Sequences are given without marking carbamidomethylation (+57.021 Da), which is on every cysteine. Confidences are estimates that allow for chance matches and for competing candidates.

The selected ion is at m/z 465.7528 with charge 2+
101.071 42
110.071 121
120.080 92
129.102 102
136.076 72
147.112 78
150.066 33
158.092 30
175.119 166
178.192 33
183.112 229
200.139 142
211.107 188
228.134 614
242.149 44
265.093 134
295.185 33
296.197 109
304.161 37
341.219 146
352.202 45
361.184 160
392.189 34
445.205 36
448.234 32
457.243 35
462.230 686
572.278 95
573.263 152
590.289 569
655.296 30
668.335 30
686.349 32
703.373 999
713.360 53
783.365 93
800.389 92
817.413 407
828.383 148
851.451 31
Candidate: LNLQTGER
Certainty: very strong
Calculated monoisotopic mass: 929.4930 Da
Error: -2.1 ppm
Explained intensity: 75%
Bonds covered: 7 of 7
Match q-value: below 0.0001
Measured neutral mass: 929.491 Da
Order taken from the database: none
Annotation: y1 = 175.119, y2 = 304.161, y3 = 361.184, y4 = 462.230, y5 = 590.289, y6 = 703.373, y7 = 817.413, b2 = 228.134, b3 = 341.219, y1-NH3 = 158.092, y4-NH3 = 445.205, y5-H2O = 572.278, y5-NH3 = 573.263, y6-NH3 = 686.349, y7-NH3 = 800.389, b2-NH3 = 211.107, a2 = 200.139, parent-NH3++ = 457.243, int. LQ = 242.149, Imm-Q = 101.071

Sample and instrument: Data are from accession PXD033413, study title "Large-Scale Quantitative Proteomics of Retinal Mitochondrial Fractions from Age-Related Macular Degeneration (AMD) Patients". Organism: Homo sapiens. Experimental condition: material: retinal pigment epithelium, organelle-enriched fraction; clinical group: no AMD (Minnesota Grading System stage 1). The peptides come from proteins digested with trypsin. Source instrument: Orbitrap Fusion Lumos.